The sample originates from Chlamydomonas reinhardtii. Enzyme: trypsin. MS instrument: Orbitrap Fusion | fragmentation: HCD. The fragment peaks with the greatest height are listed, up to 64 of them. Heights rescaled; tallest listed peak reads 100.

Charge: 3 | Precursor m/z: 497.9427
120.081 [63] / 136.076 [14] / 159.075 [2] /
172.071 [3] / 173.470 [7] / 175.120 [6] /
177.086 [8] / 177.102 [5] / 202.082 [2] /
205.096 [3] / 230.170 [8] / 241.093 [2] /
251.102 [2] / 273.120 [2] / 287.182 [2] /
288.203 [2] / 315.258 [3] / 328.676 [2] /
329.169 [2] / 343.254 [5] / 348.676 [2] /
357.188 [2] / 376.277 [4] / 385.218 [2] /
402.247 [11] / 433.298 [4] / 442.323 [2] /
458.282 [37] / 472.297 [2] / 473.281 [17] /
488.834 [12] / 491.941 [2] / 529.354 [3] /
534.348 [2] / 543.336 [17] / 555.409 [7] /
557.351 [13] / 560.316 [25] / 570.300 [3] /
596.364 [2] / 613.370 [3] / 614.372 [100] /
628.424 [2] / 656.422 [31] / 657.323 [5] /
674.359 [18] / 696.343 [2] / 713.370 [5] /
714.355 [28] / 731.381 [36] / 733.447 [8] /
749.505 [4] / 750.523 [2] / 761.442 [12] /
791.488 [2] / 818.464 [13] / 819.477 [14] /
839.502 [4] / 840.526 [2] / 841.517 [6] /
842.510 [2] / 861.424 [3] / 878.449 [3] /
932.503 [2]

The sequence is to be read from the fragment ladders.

At charge 3+, a precursor m/z of 497.9427 gives a neutral mass of 1490.806 Da.

y series, C-terminal residue first, counted from water plus a proton (19.018):
y1 175.120: +156.102 = R
y2 288.203: +113.083 = L/I
y3 402.247: +114.044 = N
y4 473.281: +71.034 = A
y5 560.316: +87.035 = S
y6 674.359: +114.043 = N
y7 731.381: +57.022 = G
y8 878.449: +147.068 = F
Step from the final y ion to the whole peptide (MH+): 613.36 = residues not identified by this step

The b-ion series, read from the N-terminus, with a start of 1.007 (one proton):
b1 343.254: +342.247 = L/I with the terminal +229.16
b2 458.282: +115.028 = D
b3 557.351: +99.069 = V
b4 614.372: +57.021 = G
b5 761.442: +147.070 = F
b6 818.464: +57.022 = G
b7 932.503: +114.039 = N

[+229.1629]-IDVGFGNSANLR matches; calculated mass 1490.804 Da. The masses do not tell L from I, so that choice is not read from the ladders.

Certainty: near certain, 99%
Peak assignments: 614.372 -> b4, 120.081 -> imm(F), 458.282 -> b2, 731.381 -> y7, 714.355 -> y7-NH3, 560.316 -> y5, 674.359 -> y6, 473.281 -> y4, 557.351 -> b3, 818.464 -> b6, 761.442 -> b5, 402.247 -> y3, 230.170 -> intact tag, 733.447 -> a5, 175.120 -> y1, 343.254 -> b1, 177.102 -> int GF-CO, 713.370 -> y7-H2O, 878.449 -> y8, 861.424 -> y8-NH3, 529.354 -> a3, 205.096 -> int GF, 315.258 -> a1, 172.071 -> int GN, 385.218 -> y3-NH3, 288.203 -> y2, 491.941 -> precursor-H2O+++, 932.503 -> b7, 159.075 -> int SA, 328.676 -> y6-H2O++, 596.364 -> b4-H2O, 202.082 -> int NS, 357.188 -> y7-H2O++, 329.169 -> y6-NH3++, 273.120 -> int NSA